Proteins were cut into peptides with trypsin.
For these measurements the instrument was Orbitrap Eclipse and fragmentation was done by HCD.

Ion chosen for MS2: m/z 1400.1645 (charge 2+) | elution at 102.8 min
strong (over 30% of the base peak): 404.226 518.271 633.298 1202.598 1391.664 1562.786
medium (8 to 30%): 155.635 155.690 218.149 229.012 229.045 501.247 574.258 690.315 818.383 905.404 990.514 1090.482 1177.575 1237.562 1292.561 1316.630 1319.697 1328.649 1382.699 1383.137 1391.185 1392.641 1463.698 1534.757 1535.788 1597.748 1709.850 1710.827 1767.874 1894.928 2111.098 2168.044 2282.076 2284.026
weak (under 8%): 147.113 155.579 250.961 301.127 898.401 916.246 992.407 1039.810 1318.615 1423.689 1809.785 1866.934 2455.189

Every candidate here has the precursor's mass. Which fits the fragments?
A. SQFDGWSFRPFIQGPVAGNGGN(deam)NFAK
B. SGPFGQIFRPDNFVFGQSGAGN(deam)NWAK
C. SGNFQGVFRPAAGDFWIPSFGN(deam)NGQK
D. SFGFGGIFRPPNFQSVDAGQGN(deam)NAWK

Candidate B. Matches (b and y ions) = 2 for A, 22 for B, 3 for C and 7 for D.

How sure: 98%
Peak identities: 147.113 y1, 218.149 y2, 404.226 y3, 518.271 y4, 633.298 y5, 690.315 y6, 818.383 y8, 905.404 y9, 1090.482 y11, 1237.562 y12, 1597.748 y15, 1809.785 y17, 1177.575 y21 2+, 574.258 b6, 990.514 b9, 1202.598 b11, 1316.630 b12, 1463.698 b13, 1562.786 b14, 1709.850 b15, 1894.928 b17, 2282.076 b22, 501.247 y4-NH3, 1318.615 y13-H2O, 1866.934 a17, 1391.185 prec-H2O 2+, 1391.664 prec-NH3 2+, 301.127 int NW